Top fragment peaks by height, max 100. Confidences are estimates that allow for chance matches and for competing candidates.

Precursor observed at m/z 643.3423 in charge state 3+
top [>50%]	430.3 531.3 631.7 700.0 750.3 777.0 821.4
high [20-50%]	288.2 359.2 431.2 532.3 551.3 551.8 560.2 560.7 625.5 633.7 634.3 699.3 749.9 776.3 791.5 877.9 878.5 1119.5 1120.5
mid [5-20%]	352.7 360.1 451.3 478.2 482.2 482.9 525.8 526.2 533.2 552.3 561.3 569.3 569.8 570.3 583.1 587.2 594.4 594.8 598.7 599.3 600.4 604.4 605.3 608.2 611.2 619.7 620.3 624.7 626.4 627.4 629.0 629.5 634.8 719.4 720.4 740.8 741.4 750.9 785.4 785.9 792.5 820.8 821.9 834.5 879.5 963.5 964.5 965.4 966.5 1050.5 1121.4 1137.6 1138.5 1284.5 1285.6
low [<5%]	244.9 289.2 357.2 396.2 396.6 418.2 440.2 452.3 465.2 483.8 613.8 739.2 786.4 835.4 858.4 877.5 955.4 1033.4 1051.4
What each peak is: y2 +LR at 288.2, y3 +A at 359.2, y4 +A at 430.3, y5 +T at 531.3, y7 +FI at 791.5, y7++ at 396.2, y8 +S at 878.5, y9 +S at 965.4, b2 +[TMTpro]-WL at 604.4, b4 +DD at 834.5, b5 +E at 963.5, b6 +S at 1050.5, b7 +S at 1137.6, b7++ at 569.8, b8 +F at 1284.5, b9++ +I at 699.3, b10++ +T at 750.3, b11++ +A at 785.9, b12++ +A at 821.4, b13++ +L at 877.9, b7-H2O at 1119.5, b10-H2O++ at 740.8, b3 or y13++ at 719.4, y4 13C at 431.2, y5 13C at 532.3, b4 13C at 835.4, y8 13C at 879.5, b5 13C at 964.5, y9 13C at 966.5, b6 13C at 1051.4
Ranking:
1. [TMTpro]-WLDDESSFITAALR (confident)
PTMs: a TMTpro tag on the N-terminus
Formula: C81[13C]7H135N19[15N]2O27
Precursor error: +2.0 ppm
Bonds covered: 11 of 13
Neutral mass: 1927.005 Da
Order taken from the database: W1-L2

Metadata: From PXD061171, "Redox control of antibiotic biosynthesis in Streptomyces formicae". Taxon: Streptomyces formicae. Sample conditions: material: whole-cell biomass; medium: SFM agar; time: 5 days growth. The sample was digested using trypsin. Instrument: Orbitrap Eclipse; fragmentation: CID. MS2 resolution: low (0.5 m/z tolerance).